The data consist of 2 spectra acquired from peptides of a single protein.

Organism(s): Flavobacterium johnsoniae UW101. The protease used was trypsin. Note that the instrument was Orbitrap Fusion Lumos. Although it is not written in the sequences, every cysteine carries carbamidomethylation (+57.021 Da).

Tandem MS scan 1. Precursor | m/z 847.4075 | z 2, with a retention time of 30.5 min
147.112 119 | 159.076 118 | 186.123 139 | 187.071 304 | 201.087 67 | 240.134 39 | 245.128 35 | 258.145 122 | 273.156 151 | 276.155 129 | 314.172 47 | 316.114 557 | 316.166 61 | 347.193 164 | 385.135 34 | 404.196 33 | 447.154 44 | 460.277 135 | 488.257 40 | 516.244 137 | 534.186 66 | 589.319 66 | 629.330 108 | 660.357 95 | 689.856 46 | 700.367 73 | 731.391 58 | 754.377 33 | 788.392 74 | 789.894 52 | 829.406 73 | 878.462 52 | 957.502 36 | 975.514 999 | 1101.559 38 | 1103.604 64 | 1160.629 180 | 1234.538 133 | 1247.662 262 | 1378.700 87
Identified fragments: y1 +K 147.112 | y2 +E 276.155 | y3 +A 347.193 | y4 +L 460.277 | y5 +E 589.319 | y6 +A 660.357 | y7 +A 731.391 | y8 +F 878.462 | y9 +P 975.514 | y9²⁺ 488.257 | y10 +K 1103.604 | y11 +G 1160.629 | y12 +S 1247.662 | y13 +M 1378.700 | y13²⁺ 689.856 | y14²⁺ +E 754.377 | y15²⁺ +A 789.894 | b2 +DA 187.071 | b3 +E 316.114 | b4 +M 447.154 | b5 +S 534.186 | b12 1234.538 | y2-H2O 258.145 | y9-H2O 957.502 | a2 159.076 | GK internal 186.123 | AE internal 201.087 | PF internal 245.128 | SGK internal 273.156 | AEL internal 314.172 | PFA internal 316.166 | MSGK internal 404.196 | PFAAE internal 516.244 | PFAAEL internal 629.330
Sequences that fit:
* DAEMSGKPFAAELAEK (0.99)

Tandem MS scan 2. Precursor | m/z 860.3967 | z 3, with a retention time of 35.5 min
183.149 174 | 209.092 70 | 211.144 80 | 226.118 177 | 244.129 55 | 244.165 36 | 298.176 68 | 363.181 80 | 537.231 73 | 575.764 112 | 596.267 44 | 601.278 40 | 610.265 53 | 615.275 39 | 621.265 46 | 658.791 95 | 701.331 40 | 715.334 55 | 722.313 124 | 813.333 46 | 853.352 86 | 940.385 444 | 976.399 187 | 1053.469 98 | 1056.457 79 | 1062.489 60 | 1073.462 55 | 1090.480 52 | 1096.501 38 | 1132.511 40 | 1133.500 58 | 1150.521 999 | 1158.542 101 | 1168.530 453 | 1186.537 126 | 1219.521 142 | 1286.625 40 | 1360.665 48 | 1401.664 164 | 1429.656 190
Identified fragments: y3 +MGR 363.181 | y5 +EE 621.265 | y6 +T 722.313 | y7 +M 853.352 | y8 +S 940.385 | y9 +I 1053.469 | y10 +P 1150.521 | y10²⁺ 575.764 | y12 +PI 1360.665 | y18²⁺ 1062.489 | y20²⁺ +PD 1168.530 | b2 +DK 244.129 | b9 1056.457 | b10 +Y 1219.521 | b10²⁺ 610.265 | b11²⁺ +P 658.791 | b12 +I 1429.656 | b12²⁺ 715.334 | y10-H2O 1132.511 | y10-NH3 1133.500 | b2-H2O 226.118 | a12 1401.664 | PI-CO internal 183.149 | PI internal 211.144 | PIS internal 298.176
Sequences that fit:
* DKPDEERGEYPIPISMTEEMGR (0.99)

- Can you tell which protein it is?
  YD repeat protein (Fjoh_2667, A5FDH9).

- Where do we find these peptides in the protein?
  DKPDEERGEYPIPISMTEEMGR (118-139), DAEMSGKPFAAELAEK (950-965).

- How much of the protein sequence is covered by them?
  The coverage comes to 38 of 1152 residues, or 3%.